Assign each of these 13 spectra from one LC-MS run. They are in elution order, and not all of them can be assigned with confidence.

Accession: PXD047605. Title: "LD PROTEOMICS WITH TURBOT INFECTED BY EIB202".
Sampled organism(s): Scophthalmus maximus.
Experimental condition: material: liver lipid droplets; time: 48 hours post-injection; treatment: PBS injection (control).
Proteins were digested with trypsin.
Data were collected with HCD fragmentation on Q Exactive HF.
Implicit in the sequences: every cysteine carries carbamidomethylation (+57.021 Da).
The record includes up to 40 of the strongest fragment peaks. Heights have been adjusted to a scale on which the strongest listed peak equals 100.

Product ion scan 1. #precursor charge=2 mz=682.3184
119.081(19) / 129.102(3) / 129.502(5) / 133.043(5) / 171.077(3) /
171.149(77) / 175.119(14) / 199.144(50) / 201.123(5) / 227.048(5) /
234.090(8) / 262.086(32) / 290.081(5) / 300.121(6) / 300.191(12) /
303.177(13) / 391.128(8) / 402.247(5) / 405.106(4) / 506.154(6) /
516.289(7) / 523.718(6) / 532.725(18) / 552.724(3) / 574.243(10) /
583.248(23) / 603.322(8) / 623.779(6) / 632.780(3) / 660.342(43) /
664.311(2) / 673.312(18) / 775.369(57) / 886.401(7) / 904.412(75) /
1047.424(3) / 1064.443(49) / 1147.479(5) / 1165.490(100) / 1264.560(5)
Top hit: VVTCEDGSNVQR (very strong, 99%)
Matched peaks:
imm(C(cam))	133.043
a2	171.149
y1	175.119
b2	199.144
int VT	201.123
int TC-CO	234.090
int TC	262.086
int CE	290.081
b3	300.191
y2	303.177
int TCE	391.128
y3	402.247
int CED	405.106
int TCED	506.154
y4	516.289
y9-H2O++	523.718
y9++	532.725
y10-H2O++	574.243
y10++	583.248
y5	603.322
y11-H2O++	623.779
y11++	632.780
y6	660.342
p-H2O++	673.312
y7	775.369
y8-H2O	886.401
y8	904.412
y9-NH3	1047.424
y9	1064.443
y10-H2O	1147.479
y10	1165.490
y11	1264.560

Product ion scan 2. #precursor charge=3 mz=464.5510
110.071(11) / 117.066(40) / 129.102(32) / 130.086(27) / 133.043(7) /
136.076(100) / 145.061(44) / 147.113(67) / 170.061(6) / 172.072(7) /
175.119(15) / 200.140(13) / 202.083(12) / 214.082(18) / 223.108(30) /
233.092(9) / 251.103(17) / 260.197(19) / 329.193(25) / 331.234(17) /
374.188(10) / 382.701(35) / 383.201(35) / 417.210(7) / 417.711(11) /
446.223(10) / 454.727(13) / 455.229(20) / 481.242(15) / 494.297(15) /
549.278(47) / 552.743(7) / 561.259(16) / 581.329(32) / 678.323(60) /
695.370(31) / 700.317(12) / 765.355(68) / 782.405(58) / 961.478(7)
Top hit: NGVCPSHYSVGSK (strong, 90%)
Matched peaks:
imm(H)	110.071
y1-H2O	129.102
y1-NH3	130.086
imm(C(cam))	133.043
imm(Y)	136.076
y1	147.113
b2	172.072
y9++	481.242
y10-NH3++	552.743
y10++	561.259
y9	961.478
Another precursor seems to contribute: GSSNSYAIK, charge 2, m/z 463.73; its peaks: b2 145.061, y2 260.197, y3 331.234, y4 494.297, y5 581.329, y6 695.370, y7 782.405

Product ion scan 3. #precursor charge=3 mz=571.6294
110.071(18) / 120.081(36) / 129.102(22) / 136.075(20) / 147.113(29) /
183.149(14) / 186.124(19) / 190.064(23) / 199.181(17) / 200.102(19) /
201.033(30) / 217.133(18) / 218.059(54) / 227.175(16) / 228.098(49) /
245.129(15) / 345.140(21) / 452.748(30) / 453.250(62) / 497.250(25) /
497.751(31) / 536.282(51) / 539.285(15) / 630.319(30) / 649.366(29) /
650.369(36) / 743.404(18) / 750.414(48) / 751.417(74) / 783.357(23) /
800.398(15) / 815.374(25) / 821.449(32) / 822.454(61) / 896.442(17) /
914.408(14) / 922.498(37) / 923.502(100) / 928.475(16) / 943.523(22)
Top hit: ISEHPILSYNQHFK (weak, 60%); none of these (weak, 40%)
Matched peaks:
imm(H)	110.071
imm(F)	120.081
y1-H2O	129.102
imm(Y)	136.075
y1	147.113
y13++	800.398
Another precursor seems to contribute: GCTATLGNFAK, charge 2, m/z 570.28; its peaks: b2 218.059, y5 536.282, y6 649.366, y7 750.414, y8 821.449, y9 922.498

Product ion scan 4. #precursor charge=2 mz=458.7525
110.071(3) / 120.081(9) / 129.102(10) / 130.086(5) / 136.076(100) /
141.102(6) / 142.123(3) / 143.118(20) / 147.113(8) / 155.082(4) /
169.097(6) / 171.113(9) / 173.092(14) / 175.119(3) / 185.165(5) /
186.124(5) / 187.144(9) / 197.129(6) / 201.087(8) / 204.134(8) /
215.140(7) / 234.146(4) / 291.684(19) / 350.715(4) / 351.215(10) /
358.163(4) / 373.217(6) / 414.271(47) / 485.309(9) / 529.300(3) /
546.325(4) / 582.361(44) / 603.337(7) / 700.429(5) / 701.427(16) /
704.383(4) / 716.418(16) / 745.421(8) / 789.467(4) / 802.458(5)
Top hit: AELDELVK (strong, 90%)
Matched peaks:
y1-H2O	129.102
y1-NH3	130.086
y1	147.113
a2	173.092
b2	201.087
y5	603.337
y6	716.418

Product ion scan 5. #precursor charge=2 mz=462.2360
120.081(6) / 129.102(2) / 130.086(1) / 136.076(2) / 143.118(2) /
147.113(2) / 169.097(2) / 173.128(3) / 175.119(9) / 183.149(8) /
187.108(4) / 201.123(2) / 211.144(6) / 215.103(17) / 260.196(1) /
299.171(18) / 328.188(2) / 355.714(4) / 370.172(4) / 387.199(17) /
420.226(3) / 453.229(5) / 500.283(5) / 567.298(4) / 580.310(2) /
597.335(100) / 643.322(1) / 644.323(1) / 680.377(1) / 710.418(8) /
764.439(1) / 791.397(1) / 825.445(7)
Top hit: QDLFCIK (strong, 90%)
Matched peaks:
imm(F)	120.081
y1-H2O	129.102
y1-NH3	130.086
y1	147.113
y2	260.196
y3	420.226
p-H2O++	453.229
y4	567.298
y5	680.377

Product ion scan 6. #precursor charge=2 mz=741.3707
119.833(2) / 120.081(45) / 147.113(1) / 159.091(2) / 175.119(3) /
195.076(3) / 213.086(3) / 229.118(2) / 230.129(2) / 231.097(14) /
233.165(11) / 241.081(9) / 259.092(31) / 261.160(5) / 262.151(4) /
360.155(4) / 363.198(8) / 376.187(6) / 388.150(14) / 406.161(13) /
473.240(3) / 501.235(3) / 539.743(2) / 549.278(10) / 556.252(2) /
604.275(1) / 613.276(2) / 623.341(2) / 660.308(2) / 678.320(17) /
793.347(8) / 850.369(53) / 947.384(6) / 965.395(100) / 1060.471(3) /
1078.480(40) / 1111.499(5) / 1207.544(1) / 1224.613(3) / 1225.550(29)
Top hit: WATGENTVFIDTK (strong, 90%)
Matched peaks:
imm(F)	120.081
y1	147.113
imm(W)	159.091
a2	230.129
y5	623.341
y11	1224.613
Another precursor seems to contribute: EEFLDGDEWTSR, charge 2, m/z 742.32; its peaks: y1 175.119, b2 259.092, y2 262.151, y3 363.198, b3 406.161, y4 549.278, y5 678.320, y6 793.347, y7 850.369, y8 965.395, y9 1078.480, y10 1225.550

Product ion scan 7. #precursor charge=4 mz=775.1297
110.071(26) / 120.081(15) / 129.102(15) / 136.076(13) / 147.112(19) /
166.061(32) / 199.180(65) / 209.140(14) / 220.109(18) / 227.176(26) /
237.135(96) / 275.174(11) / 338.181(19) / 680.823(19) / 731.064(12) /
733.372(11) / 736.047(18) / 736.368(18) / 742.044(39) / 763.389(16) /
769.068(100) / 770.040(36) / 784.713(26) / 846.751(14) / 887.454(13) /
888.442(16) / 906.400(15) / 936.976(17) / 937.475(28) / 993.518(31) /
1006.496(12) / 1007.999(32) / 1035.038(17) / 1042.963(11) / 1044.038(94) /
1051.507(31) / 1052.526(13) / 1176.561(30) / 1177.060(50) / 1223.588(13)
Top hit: LIEGFSVSYSPVGSRPESTHTAEFGTVDK (weak, 60%); none of these (weak, 40%)
Matched peaks:
imm(H)	110.071
imm(F)	120.081
y1-H2O	129.102
imm(Y)	136.076
y1	147.112
a2	199.180
b2	227.176
y22+++	784.713
y24+++	846.751
y19++	1007.999
y20++	1051.507
y22++	1176.561
y22++ isotope	1177.060

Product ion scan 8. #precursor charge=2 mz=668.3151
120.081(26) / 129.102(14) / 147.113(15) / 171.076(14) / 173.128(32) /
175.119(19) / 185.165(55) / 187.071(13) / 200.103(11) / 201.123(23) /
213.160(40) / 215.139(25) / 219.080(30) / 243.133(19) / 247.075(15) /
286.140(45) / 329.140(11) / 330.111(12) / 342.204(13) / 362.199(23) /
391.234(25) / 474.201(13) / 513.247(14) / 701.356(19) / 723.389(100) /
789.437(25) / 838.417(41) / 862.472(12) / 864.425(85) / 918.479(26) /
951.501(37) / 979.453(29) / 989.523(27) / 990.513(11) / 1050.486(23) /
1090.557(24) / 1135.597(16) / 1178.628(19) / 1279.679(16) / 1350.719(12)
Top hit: ADVADPFGGDPFK (very strong, 99%)
Matched peaks:
imm(F)	120.081
y1-H2O	129.102
y1	147.113
b2	187.071
b3	286.140
y3	391.234
int PFGGD	474.201
y8	864.425
y9	979.453
y10	1050.486

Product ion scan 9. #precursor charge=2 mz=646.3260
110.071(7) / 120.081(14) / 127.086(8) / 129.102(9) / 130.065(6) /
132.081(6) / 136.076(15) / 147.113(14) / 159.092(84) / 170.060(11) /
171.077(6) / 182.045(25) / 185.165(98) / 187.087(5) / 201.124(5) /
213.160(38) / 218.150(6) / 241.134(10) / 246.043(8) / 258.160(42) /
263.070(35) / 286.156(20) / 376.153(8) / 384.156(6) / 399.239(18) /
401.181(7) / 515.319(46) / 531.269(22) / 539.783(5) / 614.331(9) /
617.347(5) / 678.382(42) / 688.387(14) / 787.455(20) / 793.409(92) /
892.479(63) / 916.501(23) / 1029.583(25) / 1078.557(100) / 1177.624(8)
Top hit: DM(+15.99)LEVADILEK (strong, 90%)
Matched peaks:
y1-H2O	129.102
y1	147.113
b2	263.070
b3	376.153
p-CH4SO++	614.331
y5	617.347
y6	688.387
y7	787.455
y8	916.501
y9	1029.583
Another precursor seems to contribute: IVWVDYPSLAK, charge 2, m/z 645.86; its peaks: b2 213.160, y2 218.150, b3 399.239, y5 515.319, y6 678.382, y7 793.409, y8 892.479, y9 1078.557, y10 1177.624

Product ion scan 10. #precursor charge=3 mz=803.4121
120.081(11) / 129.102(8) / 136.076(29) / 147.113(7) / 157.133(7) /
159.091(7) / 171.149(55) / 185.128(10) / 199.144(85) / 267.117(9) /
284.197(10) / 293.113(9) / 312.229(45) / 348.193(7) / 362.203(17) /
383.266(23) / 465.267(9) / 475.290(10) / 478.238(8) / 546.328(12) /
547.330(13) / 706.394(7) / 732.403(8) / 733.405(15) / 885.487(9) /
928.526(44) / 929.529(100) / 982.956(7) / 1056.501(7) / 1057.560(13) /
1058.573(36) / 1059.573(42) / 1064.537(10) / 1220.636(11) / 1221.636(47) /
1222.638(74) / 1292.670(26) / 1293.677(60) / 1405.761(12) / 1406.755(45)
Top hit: AGIIM(+15.99)VAVNPAYQTQEAEFALR (weak, 60%); none of these (weak, 40%)
Matched peaks:
imm(F)	120.081
imm(Y)	136.076
y6	706.394
b9	885.487
y9	1064.537

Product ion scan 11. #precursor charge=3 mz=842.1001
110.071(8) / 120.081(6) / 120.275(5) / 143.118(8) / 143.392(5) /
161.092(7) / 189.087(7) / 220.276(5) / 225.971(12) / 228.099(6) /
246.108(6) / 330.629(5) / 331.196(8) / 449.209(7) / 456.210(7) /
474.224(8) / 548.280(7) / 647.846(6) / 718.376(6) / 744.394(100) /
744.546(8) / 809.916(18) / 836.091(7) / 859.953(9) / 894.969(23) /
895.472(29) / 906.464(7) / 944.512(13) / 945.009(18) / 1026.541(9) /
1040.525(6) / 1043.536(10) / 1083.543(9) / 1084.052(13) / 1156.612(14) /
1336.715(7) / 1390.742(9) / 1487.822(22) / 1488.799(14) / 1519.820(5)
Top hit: TSGLDYVAVMPPHIADELPLTER (very strong, 99%)
Matched peaks:
imm(H)	110.071
a2	161.092
b2	189.087
b3-H2O	228.099
b3	246.108
b5-H2O	456.210
b5	474.224
y13++	744.394
y14++	809.916
p-H2O+++	836.091
y16++	894.969
y16++ isotope	895.472
b9	906.464
y17++	944.512
y17++ isotope	945.009
y9	1043.536
y19++	1083.543
y19++ isotope	1084.052
y10	1156.612
y12	1390.742

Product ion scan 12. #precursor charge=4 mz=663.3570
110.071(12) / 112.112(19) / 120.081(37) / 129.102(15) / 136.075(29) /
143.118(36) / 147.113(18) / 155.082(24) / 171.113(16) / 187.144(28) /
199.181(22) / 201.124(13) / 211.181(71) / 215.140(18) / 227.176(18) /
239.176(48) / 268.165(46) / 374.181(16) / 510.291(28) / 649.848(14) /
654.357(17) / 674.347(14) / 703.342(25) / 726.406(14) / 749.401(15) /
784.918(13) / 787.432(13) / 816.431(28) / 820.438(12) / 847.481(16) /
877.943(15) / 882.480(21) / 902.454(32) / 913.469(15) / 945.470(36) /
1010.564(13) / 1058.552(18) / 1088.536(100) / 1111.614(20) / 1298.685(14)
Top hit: AVGAIVGSAVADAAAQPLHWVYDLQK (strong, 90%)
Matched peaks:
imm(H)	110.071
y1-H2O	129.102
imm(Y)	136.075
a2	143.118
y1	147.113
b2	171.113
y10++	649.848
b9	726.406
y12++	749.401
y13++	784.918
y14++	820.438
y15++	877.943
y16++	913.469
y8	1088.536
y10	1298.685

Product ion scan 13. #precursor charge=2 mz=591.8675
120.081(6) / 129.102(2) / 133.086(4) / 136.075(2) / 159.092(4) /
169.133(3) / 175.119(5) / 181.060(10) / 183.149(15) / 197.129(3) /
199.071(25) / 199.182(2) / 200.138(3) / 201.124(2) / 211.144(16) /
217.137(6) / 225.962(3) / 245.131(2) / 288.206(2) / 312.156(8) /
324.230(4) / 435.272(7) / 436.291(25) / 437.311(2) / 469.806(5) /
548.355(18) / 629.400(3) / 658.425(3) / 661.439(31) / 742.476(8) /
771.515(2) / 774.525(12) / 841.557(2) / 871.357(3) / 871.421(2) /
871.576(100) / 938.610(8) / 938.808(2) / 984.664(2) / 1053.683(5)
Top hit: MLPVLLDLLR (strong, 90%)
Matched peaks:
y1	175.119
a2	217.137
b2	245.131
y2	288.206
y8++	469.806
y5	629.400
y6	742.476
y7	841.557
y8	938.610